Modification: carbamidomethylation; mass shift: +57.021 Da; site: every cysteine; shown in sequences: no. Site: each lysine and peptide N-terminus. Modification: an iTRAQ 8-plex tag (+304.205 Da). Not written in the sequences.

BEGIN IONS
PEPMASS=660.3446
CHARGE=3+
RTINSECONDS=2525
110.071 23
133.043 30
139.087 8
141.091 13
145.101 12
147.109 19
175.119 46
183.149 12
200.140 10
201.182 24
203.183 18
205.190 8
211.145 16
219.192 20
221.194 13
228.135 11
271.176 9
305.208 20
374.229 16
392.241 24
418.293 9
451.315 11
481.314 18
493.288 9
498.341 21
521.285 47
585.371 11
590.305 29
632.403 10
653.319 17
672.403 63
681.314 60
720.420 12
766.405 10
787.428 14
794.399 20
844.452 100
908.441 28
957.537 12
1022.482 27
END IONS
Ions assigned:
175.12  y1
498.34  y4
585.37  y5
672.40  y6
787.43  y7
844.45  y8
957.54  y9
392.24  b1
521.29  b2
681.31  b3
794.40  b4
908.44  b5
1022.48  b6
271.18  y2-NH3
481.31  y4-NH3
493.29  a2
653.32  a3
766.41  a4
183.15  PL-CO internal
200.14  LN-CO internal
211.15  PL internal
228.14  LN internal
133.04  immonium C(cam)
Likeliest peptide: SECLNNIGDSSPLIR
Confidence in the match: 0.99
Competing matches: none found
PTMs: only the fixed ones
Elemental formula: C75[13C]7H139N24[15N]O29S
Precursor error: +1.2 ppm
Explained intensity: 70%
Backbone bonds with an ion: 12 of 14
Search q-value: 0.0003

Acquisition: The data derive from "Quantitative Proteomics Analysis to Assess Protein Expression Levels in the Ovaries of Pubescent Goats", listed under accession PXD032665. The analysed material came from Capra hircus. Conditions of this sample: strain: Anhui white goat; material: ovary; itraq mix: prepubertal and pubertal ovaries. Protease: trypsin. What were the spectra measured on? Q Exactive HF.